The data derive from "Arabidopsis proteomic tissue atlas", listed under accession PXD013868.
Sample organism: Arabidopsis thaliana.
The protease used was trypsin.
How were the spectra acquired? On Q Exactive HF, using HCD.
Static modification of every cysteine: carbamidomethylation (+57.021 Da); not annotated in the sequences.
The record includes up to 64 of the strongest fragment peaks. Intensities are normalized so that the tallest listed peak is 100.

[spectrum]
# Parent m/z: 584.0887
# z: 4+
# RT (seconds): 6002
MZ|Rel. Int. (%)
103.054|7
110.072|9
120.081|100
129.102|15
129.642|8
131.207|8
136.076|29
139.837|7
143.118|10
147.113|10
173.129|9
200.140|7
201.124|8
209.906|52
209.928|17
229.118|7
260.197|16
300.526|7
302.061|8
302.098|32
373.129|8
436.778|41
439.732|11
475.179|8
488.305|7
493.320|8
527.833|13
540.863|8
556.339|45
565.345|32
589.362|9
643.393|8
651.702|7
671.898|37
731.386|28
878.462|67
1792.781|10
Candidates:
1. VRPHVLLGLSGVGGIFNEEVLK: very strong
Elemental formula: C107H177N29O29
Precursor mass error: -0.4 ppm
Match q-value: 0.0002
Measured neutral mass: 2332.326 Da
Order not shown by the fragments: V1-V5, L6-G8, S10-G11, V12-G13, N17-E18, E19-V20
Assignments: 110.072 (imm(H)) | 120.081 (b2-NH3^2) | 129.102 (y1-H2O) | 147.113 (y1) | 173.129 (LS-CO internal) | 201.124 (LS internal) | 229.118 (EV internal) | 260.197 (y2) | 436.778 (b8^2) | 439.732 (y7^2) | 488.305 (y4) | 493.320 (b9^2) | 527.833 (b10-H2O^2) | 556.339 (b11-H2O^2) | 565.345 (b11^2) | 589.362 (b5) | 643.393 (b13^2) | 671.898 (b14^2) | 731.386 (y6) | 878.462 (y7)